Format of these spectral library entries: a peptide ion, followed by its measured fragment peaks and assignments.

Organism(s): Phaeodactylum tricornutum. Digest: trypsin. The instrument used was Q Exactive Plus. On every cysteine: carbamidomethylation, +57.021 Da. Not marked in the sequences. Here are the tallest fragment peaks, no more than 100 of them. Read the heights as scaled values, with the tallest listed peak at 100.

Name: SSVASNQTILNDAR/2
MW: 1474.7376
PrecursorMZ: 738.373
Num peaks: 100
102.055 4
110.071 9
115.087 2
120.081 5
127.087 2
129.066 3
129.102 16
130.086 2
133.043 2
136.075 11
141.102 1
143.118 3
144.077 2
147.076 3 a2
147.113 6
155.081 3
157.061 2 b2-H2O
159.076 4
159.091 3
159.113 2
169.097 2
171.112 5
173.092 3
173.128 6
175.071 8 b2
175.119 17 y1
181.097 2
183.113 2
185.092 2
185.165 2
187.071 3
187.107 4
197.128 3
199.071 1
200.140 1
201.123 6
204.134 2
212.102 1
213.086 1
215.103 4
228.134 3
238.119 3
240.098 2
242.114 3
243.145 3
246.156 8 y2
256.129 18 b3-H2O
270.108 4
270.156 2
274.141 5 b3
284.124 3
286.140 5
288.118 5
302.133 3
325.114 2
339.136 2
339.214 2
343.124 3
355.160 1
357.142 2
371.156 3
387.187 2
389.167 4
408.149 3
426.161 3
442.194 5
444.171 2
445.193 2
456.211 1
458.248 5
500.249 3
517.273 15
525.232 6
535.286 2
543.244 2
561.251 3
588.306 4 y5
618.318 8
694.314 2
700.369 4
701.381 7 y6
710.354 3
720.344 4
729.361 2 parent-H2O^2
731.404 4
802.436 7 y7
818.438 5
871.459 3
897.475 5
915.487 100
972.516 4
1016.536 14
1032.597 4
1044.536 2 y9
1069.561 3
1087.573 7
1121.573 1
1131.571 4 y10
1184.583 4 y11-H2O
1202.606 12 y11
Estimated probability: 90%

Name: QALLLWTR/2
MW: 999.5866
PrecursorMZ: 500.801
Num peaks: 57
70.066 12
72.081 17
74.061 1 imm. T
83.061 3
84.045 6 imm. Q-NH3
84.081 6
86.097 100 imm. L/I
87.056 1
101.071 6 a1
102.055 2
110.072 5
120.081 16
129.102 9
130.065 1
130.086 3
136.075 8
143.118 5
144.076 1
147.112 5
154.097 11
155.081 6
158.092 3 y1-NH3
159.091 4 imm. W
171.112 1
172.108 7 a2
173.128 9
175.118 13 y1
182.092 15 b2-H2O
183.076 2 b2-NH3
185.164 1
197.128 1
199.180 3 internal LL-CO
200.102 4 b2
201.123 7
211.144 1
215.139 1
227.174 3 internal LL
259.139 3 y2-NH3
260.196 1
268.165 1
276.166 4 y2
288.203 1
295.176 4 b3-H2O
296.159 4 b3-NH3
296.196 1
313.186 4 b3
381.250 1
408.259 2 b4-H2O
409.245 2 b4-NH3
445.218 1 y3-NH3
462.245 15 y3
491.794 10 parent-H2O^2
575.330 21 y4
688.410 14 y5
801.490 13 y6
802.504 4
872.527 2 y7
Estimated probability: 99%

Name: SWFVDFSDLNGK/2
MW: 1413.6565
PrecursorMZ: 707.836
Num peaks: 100
99.477 3
101.071 8
102.055 9
110.072 7
115.050 17
120.081 62 imm. F
129.066 3
129.102 54 y1-H2O
130.065 11
130.086 5 y1-NH3
132.081 25
133.043 10
136.075 16
143.118 6
147.112 12 y1
158.092 2
159.076 5
159.091 20 imm. W
169.133 3
170.060 3
171.112 4
173.128 4
175.119 10
183.091 3
183.112 3
183.149 3
185.128 3
185.164 4
186.087 3
186.124 3 y2-H2O
187.086 36
187.143 8
197.128 4
199.180 4
200.139 3 internal LN-CO
201.085 4
201.122 5 internal DL-CO
204.134 10 y2
211.143 2
212.103 3
213.160 3
215.138 6
219.148 18 internal FV-CO
221.128 11
228.133 4 internal LN
229.096 4
229.118 4 internal DL
235.106 4 internal FS
242.185 31
244.165 7
246.123 81 a2
246.179 3
247.145 3 internal FV
249.123 7
263.101 6 internal DF
270.180 13
274.118 100 b2
283.139 3
301.150 8 y3-NH3
304.129 6
306.160 2
318.176 25 y3
320.159 3
347.100 5
350.134 5 internal DFS
357.249 3
362.170 9 internal FVD
414.234 4 y4-NH3
421.185 15 b3
431.260 14 y4
447.150 3
449.203 4 internal VDFS
465.161 7 internal DFSD
514.257 4
529.263 2 y5-NH3
546.286 7 y5
578.240 4
616.296 3 y6-NH3
633.320 14 y6
676.284 2
677.308 3
726.411 3
744.356 3
758.407 3
762.376 3 y7-H2O
763.360 3 y7-NH3
772.353 3
780.386 17 y7
789.378 4
852.433 6
853.432 6
878.392 4 y8-NH3
880.445 2
881.452 4
895.412 25 y8
977.451 3 y9-NH3
994.481 15 y9
1032.526 5
1141.549 13 y10
1145.615 4
Estimated probability: 99%